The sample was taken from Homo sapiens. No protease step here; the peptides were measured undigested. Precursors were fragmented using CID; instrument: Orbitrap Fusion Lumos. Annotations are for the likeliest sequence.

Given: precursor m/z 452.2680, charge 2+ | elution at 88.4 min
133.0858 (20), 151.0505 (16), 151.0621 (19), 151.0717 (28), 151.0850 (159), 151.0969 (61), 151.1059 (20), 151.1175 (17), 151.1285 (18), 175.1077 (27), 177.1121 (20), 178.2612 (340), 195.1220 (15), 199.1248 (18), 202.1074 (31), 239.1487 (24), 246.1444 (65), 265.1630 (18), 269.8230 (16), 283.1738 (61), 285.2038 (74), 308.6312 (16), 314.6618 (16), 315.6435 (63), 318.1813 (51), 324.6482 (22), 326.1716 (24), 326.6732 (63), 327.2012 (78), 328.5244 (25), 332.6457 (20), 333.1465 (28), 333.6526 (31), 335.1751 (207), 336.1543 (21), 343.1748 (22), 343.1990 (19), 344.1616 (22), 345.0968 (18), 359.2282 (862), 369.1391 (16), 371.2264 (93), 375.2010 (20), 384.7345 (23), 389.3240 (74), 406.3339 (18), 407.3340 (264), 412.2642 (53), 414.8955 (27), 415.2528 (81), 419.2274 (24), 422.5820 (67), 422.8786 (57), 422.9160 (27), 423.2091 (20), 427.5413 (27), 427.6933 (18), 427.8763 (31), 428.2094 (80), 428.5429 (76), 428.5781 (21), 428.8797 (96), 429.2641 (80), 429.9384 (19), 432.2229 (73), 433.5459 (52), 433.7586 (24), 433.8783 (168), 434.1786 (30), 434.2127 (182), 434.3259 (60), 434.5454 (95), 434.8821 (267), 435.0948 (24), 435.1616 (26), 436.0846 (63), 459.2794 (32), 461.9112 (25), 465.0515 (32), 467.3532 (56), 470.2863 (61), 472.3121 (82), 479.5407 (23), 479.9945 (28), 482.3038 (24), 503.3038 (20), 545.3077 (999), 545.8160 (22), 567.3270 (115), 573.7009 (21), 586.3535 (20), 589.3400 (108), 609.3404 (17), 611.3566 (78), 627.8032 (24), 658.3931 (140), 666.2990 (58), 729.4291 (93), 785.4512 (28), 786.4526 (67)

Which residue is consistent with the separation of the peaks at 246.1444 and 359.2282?
The spacing comes out at 113.0838. That corresponds to leucine or isoleucine (L/I), residue mass 113.0841.

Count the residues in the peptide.
Number of residues: 10.

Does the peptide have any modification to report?
No modifications to list.

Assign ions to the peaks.
175.11: y2
246.14: y3
359.23: y4
472.31: y5
586.35: y7
318.18: b3
375.20: b4
432.22: b5
545.31: b6
658.39: b7
729.43: b8
786.45: b9

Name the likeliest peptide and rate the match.
1. GIFGGILAGV [0.99]

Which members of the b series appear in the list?
b3, b4, b5, b6, b7, b8 and b9.